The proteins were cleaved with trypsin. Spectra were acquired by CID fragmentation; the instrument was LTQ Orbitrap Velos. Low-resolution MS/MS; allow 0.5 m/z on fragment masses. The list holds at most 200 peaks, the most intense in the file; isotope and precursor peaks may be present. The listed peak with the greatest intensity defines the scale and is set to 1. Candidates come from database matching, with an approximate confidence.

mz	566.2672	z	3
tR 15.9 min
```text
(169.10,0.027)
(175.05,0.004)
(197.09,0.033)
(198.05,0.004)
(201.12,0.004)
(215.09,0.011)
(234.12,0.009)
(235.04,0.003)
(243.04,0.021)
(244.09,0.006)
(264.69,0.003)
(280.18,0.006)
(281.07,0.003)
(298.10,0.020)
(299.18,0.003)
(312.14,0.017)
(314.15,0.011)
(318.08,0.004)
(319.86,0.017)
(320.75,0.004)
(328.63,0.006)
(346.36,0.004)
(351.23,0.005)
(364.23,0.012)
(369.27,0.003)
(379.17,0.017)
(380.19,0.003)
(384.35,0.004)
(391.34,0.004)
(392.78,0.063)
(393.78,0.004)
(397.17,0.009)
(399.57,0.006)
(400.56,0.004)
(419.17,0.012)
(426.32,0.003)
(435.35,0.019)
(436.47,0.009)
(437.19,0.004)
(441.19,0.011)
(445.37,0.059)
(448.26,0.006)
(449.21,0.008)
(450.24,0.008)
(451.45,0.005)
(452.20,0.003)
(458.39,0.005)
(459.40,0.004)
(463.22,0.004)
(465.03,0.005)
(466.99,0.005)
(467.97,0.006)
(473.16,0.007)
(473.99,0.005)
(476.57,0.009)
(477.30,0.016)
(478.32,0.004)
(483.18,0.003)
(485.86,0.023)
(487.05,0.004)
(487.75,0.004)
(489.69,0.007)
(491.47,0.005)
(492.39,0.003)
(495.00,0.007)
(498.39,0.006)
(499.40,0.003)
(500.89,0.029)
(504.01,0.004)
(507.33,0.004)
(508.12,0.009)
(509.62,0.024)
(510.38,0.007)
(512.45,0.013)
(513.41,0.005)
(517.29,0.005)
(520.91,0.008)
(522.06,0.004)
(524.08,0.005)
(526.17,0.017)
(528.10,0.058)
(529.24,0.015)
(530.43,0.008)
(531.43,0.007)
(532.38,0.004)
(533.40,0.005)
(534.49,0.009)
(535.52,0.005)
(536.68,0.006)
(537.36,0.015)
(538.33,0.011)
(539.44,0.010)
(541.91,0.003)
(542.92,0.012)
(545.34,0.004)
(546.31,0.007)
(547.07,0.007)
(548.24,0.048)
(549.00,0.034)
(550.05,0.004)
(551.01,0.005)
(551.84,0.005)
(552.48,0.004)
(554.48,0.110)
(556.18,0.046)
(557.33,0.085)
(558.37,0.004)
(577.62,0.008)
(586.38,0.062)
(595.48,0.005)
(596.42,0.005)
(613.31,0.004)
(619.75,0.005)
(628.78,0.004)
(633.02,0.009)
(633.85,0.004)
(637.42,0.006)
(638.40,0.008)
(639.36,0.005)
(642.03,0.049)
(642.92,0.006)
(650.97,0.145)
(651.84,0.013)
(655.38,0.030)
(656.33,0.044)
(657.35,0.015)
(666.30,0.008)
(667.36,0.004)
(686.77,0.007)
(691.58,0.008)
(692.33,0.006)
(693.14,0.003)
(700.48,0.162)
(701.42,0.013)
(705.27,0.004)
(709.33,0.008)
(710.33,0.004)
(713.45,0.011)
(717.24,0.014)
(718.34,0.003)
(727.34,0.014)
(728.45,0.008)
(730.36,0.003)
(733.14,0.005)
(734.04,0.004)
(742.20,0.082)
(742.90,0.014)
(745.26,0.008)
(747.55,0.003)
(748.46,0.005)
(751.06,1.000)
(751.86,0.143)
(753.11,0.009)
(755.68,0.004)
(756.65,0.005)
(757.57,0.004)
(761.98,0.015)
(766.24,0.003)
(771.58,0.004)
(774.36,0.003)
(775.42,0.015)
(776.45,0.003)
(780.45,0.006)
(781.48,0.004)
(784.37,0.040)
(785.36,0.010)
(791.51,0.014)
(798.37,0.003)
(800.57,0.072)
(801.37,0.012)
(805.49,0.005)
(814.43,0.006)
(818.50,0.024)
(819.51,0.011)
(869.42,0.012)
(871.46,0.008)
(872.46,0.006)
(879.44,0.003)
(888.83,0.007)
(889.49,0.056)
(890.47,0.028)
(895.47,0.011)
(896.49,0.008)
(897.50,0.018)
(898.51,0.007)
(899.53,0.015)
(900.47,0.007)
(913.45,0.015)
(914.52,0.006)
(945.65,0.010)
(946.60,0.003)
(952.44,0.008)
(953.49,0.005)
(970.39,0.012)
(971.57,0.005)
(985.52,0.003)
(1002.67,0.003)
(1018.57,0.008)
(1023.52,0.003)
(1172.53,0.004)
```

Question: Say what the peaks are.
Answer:
- y5, 656.33
- y7, 784.37
- y7 2+, 392.78
- y11 2+, 586.38
- y12 2+, 650.97
- y13 2+, 700.48
- y14 2+, 751.06
- y14 3+, 500.89
- y15 2+, 800.57
- b2, 197.09
- a2, 169.10
- y14-H2O 2+ or y14-NH3 2+, 742.20
- y5 iso1, 657.35
- y7 iso1, 785.36

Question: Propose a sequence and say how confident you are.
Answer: PVTVESNADGAQSEHR, probability 0.99